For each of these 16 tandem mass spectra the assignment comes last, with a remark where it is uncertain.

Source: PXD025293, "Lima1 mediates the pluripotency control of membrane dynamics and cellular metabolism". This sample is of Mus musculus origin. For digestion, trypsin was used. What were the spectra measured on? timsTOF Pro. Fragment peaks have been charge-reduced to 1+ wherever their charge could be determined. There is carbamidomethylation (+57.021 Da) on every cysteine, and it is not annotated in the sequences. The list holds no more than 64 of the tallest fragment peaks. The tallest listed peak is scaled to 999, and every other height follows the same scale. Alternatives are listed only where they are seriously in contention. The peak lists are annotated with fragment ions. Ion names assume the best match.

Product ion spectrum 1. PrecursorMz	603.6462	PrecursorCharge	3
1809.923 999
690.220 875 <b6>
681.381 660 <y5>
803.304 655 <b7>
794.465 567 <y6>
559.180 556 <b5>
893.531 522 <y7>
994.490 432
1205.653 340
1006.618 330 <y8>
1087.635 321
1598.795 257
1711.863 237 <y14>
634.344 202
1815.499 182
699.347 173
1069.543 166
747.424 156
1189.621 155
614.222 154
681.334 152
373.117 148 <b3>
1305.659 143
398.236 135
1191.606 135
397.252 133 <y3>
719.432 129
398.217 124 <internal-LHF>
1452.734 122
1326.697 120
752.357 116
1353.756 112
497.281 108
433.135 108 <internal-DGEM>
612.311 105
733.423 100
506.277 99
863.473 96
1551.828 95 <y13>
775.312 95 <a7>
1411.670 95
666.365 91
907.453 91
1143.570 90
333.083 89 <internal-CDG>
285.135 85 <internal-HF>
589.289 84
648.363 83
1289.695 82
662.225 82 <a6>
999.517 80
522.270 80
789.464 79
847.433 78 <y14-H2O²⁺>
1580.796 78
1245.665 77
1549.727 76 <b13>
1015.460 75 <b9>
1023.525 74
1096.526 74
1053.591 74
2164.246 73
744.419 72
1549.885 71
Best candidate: PCDGEMIIVLHFHLK
Posterior probability: 99%
Modifications: only the fixed ones
Mass error: +3.0 ppm

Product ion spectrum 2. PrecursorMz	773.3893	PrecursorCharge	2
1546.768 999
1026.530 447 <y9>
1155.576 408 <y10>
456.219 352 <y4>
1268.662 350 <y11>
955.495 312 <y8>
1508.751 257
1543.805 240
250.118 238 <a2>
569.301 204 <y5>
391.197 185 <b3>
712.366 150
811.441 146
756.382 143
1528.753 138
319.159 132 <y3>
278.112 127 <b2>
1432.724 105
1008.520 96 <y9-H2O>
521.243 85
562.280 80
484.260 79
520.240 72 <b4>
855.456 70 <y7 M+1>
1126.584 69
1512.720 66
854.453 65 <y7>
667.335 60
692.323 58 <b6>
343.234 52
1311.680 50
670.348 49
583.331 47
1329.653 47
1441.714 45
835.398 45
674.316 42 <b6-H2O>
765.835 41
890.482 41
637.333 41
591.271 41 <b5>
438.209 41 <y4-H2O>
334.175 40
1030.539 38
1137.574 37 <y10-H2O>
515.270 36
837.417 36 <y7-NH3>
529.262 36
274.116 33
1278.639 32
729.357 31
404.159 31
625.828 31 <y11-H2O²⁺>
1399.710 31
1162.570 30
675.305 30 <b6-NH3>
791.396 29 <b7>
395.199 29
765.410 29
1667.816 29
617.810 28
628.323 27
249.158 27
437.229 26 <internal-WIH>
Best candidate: NYLEATVWIHGDK
Posterior probability: 99%
Modifications: none
Mass error: +1.1 ppm
Source protein: Exosome complex exonuclease RRP44 (Dis3, Q9CSH3)

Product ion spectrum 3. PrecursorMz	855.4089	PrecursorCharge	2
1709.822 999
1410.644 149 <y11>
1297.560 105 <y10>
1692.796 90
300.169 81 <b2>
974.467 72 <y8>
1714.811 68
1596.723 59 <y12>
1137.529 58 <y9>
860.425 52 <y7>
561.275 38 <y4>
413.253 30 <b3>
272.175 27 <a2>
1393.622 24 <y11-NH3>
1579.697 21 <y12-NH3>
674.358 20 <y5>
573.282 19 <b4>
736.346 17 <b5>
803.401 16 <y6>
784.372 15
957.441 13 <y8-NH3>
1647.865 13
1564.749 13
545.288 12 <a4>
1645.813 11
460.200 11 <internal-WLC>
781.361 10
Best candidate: LWLCYNGEIYNHK
Posterior probability: 99%
Modifications: only the fixed ones
Mass error: +0.0 ppm
Source protein: Asparagine synthetase [glutamine-hydrolyzing] (Asns, Q61024)

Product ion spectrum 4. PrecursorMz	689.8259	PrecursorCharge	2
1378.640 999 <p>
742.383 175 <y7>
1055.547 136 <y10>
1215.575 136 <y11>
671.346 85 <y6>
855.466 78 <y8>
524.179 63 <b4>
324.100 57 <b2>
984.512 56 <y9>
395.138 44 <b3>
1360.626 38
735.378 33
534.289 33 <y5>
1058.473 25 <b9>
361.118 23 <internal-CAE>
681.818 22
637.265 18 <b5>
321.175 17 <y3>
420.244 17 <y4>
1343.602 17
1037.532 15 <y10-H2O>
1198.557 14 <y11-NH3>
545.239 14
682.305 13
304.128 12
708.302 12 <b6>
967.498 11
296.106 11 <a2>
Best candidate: YCAEIAHNVSSK
Posterior probability: 99%
Modifications: only the fixed ones
Mass error: +1.8 ppm
Source protein: Large ribosomal subunit protein eL32 (Rpl32, P62911)

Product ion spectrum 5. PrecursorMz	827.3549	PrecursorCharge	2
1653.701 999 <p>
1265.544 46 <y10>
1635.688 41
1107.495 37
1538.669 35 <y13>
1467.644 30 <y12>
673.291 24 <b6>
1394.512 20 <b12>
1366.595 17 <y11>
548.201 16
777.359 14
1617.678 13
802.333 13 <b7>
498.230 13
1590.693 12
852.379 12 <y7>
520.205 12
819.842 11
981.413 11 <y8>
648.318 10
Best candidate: DATTHFETTCDDIK
Posterior probability: 90%
Modifications: only the fixed ones
Mass error: -2.2 ppm
Source protein: Rab GDP dissociation inhibitor beta (Gdi2, Q61598)

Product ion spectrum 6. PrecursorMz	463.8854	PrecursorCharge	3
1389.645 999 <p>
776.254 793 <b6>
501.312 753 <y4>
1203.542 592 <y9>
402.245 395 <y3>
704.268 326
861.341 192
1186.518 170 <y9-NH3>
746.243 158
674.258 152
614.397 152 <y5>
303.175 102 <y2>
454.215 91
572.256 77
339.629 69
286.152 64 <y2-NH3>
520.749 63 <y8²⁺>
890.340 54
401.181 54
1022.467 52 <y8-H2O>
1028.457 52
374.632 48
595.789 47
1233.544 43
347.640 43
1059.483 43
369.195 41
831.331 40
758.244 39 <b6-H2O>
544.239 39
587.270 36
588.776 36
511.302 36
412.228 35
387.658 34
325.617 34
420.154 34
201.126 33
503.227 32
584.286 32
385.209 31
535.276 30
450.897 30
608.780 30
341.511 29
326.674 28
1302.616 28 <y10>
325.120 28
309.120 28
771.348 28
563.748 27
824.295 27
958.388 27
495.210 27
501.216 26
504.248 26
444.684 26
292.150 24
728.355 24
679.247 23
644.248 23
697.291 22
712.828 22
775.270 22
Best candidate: SVYSWDIVVQR with a calcium ion in place of two protons (+37.947 Da); the site is not settled
Posterior probability: 90%
Source protein: Eukaryotic translation initiation factor 3 subunit D (Eif3d, O70194)

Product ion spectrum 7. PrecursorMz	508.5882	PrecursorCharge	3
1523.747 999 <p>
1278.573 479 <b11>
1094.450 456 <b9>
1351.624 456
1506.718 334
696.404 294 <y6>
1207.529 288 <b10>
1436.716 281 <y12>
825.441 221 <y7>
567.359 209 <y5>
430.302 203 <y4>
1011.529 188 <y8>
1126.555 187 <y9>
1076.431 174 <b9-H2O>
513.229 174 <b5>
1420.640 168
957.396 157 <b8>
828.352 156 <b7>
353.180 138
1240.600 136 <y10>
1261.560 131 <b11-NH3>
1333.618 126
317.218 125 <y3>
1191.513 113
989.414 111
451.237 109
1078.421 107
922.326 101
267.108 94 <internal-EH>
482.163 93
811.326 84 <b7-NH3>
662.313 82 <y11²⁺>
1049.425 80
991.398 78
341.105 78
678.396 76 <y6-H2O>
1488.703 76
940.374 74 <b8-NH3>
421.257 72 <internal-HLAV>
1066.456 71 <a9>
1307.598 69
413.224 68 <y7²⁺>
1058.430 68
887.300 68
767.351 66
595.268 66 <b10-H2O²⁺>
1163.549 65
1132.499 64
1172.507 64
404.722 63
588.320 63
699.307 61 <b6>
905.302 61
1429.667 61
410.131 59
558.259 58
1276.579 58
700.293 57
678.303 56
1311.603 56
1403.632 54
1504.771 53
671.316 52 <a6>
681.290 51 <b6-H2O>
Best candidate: SLT[-18.0106]NDWEEHLAVK
Posterior probability: 55%
Alternatives: S[-18.0106]LTNDWEEHLAVK (prob. 30%)
Source protein: Heat shock protein HSP 90-alpha (Hsp90aa1, P07901)

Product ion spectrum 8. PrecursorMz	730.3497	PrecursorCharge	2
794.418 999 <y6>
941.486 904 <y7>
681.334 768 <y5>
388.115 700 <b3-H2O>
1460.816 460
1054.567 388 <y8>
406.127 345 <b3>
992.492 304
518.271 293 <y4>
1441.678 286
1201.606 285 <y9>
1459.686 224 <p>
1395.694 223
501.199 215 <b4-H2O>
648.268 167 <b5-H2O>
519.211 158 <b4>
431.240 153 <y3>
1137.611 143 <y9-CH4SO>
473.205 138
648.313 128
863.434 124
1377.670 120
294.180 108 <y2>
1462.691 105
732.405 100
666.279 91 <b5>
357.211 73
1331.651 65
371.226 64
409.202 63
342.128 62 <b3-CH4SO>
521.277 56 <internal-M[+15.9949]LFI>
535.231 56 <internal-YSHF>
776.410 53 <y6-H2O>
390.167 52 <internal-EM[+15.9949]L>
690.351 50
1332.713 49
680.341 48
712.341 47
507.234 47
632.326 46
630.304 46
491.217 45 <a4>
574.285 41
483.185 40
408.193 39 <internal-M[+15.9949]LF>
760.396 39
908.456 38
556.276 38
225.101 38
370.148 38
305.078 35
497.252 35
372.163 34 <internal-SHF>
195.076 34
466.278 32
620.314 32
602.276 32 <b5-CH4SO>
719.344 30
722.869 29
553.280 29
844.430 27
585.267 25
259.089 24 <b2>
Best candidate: EEM[+15.9949]LFIYSHFK
Posterior probability: 99%
Modifications: oxidation on M3
Mass error: -0.3 ppm
Source protein: Acyl-CoA-binding protein (Dbi, P31786)

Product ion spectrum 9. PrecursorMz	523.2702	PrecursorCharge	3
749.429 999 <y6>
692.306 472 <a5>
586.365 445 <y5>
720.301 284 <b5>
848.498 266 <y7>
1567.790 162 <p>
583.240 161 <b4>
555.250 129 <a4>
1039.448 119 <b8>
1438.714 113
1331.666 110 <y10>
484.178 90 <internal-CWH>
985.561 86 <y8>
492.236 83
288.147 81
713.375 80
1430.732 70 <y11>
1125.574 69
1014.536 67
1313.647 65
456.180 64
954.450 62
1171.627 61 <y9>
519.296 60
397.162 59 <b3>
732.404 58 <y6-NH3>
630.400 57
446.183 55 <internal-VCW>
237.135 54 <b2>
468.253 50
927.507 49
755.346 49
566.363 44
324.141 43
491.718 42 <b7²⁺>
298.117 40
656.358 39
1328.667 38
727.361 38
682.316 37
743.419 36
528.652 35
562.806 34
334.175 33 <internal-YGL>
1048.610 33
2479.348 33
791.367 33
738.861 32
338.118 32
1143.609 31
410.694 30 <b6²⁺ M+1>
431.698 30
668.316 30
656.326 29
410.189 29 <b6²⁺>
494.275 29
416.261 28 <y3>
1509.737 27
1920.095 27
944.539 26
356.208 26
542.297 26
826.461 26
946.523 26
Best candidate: HVCWHVYGLLQR
Posterior probability: 99%
Modifications: only the fixed ones
Mass error: +0.6 ppm

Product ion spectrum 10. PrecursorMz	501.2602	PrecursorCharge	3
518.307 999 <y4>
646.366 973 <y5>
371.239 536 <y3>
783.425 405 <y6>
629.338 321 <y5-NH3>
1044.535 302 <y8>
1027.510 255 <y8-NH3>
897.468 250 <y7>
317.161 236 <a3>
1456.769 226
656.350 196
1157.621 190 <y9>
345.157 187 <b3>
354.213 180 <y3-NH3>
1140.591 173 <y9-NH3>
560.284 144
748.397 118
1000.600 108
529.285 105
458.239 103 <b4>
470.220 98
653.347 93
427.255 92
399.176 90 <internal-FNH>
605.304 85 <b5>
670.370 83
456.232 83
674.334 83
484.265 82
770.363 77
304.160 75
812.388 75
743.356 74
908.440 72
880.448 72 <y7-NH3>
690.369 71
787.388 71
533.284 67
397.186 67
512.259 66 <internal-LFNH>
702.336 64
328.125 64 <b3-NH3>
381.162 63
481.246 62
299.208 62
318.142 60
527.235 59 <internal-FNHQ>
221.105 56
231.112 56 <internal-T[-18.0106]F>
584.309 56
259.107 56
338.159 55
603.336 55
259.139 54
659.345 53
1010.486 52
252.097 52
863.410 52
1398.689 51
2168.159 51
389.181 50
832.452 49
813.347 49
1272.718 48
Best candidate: NT[-18.0106]FLFNHQFPVR
Posterior probability: 85%
Modifications: dehydration on T2
Mass error: -2.6 ppm
Source protein: Zinc finger protein 57 (Zfp57, Q8C6P8)

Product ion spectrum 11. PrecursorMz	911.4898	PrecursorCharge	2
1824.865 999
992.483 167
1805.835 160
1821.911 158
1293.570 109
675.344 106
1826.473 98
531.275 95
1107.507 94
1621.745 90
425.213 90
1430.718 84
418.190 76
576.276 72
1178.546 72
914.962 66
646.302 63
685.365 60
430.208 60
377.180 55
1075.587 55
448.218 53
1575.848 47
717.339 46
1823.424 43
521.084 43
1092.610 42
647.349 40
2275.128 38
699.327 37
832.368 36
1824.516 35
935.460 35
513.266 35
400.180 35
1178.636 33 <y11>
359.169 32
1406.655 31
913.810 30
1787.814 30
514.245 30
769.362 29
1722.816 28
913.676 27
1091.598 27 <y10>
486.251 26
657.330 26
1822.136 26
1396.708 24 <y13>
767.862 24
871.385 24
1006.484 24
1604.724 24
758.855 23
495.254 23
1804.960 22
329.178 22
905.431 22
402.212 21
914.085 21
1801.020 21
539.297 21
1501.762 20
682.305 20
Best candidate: AGVVVSMSPAQLGTTIYK
Posterior probability: 60%

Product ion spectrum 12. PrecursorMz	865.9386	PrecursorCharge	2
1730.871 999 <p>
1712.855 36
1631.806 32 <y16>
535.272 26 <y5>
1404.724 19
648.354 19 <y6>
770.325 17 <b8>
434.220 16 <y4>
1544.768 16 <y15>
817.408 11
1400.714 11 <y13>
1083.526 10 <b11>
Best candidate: VSGSCAAHSLLITTEGK
Posterior probability: 90%
Modifications: only the fixed ones
Mass error: -2.4 ppm
Source protein: Protein RCC2 (Rcc2, Q8BK67)

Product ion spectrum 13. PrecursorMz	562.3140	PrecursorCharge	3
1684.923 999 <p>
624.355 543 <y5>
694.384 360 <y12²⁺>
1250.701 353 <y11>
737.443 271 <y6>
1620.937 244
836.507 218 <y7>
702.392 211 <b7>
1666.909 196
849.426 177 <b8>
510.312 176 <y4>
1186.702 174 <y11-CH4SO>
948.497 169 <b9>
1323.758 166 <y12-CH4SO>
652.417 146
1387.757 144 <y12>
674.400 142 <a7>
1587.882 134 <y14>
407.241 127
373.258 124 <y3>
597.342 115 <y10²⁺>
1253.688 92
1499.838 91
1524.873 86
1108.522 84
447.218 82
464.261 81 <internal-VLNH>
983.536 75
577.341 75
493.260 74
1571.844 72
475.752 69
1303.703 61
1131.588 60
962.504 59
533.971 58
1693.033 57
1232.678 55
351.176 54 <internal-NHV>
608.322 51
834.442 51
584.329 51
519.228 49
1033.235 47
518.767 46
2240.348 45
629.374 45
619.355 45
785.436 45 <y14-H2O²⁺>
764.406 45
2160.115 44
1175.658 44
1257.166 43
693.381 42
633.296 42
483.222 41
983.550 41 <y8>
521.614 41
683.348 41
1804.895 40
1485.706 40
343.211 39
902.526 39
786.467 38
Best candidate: PSLHGPLM[+15.9949]VLNHVVR
Posterior probability: 99%
Modifications: oxidation on M8
Mass error: -2.4 ppm
Source protein: Ran GTPase-activating protein 1 (Rangap1, P46061)

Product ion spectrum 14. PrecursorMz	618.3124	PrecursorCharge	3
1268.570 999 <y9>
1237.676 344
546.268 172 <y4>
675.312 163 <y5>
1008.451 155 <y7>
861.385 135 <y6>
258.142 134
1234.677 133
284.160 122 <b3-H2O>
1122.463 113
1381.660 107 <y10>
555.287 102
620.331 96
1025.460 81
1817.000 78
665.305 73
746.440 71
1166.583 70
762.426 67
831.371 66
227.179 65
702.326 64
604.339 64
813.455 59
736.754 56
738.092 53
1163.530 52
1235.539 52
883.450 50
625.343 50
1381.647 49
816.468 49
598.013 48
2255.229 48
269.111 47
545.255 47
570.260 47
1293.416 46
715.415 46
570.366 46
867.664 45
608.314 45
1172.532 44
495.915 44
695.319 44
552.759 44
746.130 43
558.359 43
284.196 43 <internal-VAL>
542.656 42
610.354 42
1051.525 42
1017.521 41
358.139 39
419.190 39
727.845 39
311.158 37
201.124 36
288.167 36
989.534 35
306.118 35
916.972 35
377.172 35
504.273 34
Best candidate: TLSVALPYFWEHFDK
Posterior probability: 90%
Modifications: none
Mass error: -2.3 ppm
Source protein: Elongation factor 1-gamma (Eef1g, Q9D8N0)

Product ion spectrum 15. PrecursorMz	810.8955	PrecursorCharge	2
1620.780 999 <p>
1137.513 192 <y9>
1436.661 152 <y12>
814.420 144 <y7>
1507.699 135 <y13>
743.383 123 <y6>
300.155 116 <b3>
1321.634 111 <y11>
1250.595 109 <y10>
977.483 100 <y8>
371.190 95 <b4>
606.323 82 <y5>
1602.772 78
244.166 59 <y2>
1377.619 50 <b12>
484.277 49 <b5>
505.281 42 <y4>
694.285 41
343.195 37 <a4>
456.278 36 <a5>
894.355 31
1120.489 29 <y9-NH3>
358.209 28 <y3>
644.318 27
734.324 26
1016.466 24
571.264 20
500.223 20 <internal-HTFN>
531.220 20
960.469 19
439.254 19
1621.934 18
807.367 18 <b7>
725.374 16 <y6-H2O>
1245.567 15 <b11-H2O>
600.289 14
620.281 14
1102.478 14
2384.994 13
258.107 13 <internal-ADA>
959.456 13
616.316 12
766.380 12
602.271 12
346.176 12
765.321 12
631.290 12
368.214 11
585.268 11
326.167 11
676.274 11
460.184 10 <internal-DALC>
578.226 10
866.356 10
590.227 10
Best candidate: LADALCYAHTFNPK
Posterior probability: 99%
Modifications: only the fixed ones
Mass error: -0.1 ppm
Source protein: Cytosol aminopeptidase (Lap3, Q9CPY7)

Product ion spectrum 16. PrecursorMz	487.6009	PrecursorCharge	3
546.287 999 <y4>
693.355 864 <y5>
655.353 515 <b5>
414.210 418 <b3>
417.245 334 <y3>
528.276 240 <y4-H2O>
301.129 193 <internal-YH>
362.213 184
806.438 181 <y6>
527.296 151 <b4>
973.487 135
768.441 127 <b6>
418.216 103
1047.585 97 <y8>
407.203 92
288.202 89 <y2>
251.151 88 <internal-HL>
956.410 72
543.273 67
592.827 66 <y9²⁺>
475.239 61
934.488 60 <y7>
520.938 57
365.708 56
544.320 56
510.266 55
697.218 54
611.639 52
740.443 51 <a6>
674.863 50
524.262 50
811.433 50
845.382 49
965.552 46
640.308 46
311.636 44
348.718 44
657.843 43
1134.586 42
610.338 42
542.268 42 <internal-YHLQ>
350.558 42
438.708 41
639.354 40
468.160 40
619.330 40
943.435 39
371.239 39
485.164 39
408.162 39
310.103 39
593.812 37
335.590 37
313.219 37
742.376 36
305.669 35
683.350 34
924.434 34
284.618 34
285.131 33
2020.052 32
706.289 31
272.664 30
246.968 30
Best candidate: IYHLQLFEELR
Posterior probability: 99%
Modifications: none
Mass error: -1.0 ppm
Source protein: Pyruvate kinase PKM (Pkm, P52480)